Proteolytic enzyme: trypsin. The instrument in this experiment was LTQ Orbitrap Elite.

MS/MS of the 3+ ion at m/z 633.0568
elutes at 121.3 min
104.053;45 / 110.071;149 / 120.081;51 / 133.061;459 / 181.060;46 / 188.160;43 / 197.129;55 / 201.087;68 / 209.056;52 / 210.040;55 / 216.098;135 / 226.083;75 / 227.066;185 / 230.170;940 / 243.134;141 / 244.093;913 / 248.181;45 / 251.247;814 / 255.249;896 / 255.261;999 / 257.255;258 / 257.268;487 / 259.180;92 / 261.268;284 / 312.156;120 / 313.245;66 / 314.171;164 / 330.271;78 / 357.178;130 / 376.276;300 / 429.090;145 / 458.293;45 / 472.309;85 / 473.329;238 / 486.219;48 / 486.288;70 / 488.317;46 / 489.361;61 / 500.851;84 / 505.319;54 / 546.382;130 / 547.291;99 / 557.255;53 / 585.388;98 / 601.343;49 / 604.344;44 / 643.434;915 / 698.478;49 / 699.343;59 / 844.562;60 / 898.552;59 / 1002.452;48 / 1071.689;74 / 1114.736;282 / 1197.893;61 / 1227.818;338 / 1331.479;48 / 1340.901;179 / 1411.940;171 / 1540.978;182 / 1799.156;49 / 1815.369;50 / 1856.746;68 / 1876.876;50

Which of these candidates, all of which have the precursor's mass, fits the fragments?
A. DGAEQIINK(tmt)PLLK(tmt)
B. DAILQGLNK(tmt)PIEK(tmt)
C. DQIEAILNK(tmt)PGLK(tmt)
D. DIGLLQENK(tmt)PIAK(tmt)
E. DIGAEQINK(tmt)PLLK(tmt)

Best fit: C

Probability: 0.99
Explained peaks: a2 = 216.098, b2-H2O = 226.083, b2-NH3 = 227.066, whole tag = 230.170, b2 = 244.093, internal IEA = 314.171, b3 = 357.178, y1 = 376.276, b4 = 486.219, y2 = 489.361, y5^2 = 500.851, y3 = 546.382, b5 = 557.255, internal LNK(tmt) = 585.388, y4 = 643.434, internal ILNK(tmt) = 698.478, y6 = 1114.736, y7 = 1227.818, y8 = 1340.901, y9 = 1411.940, y10 = 1540.978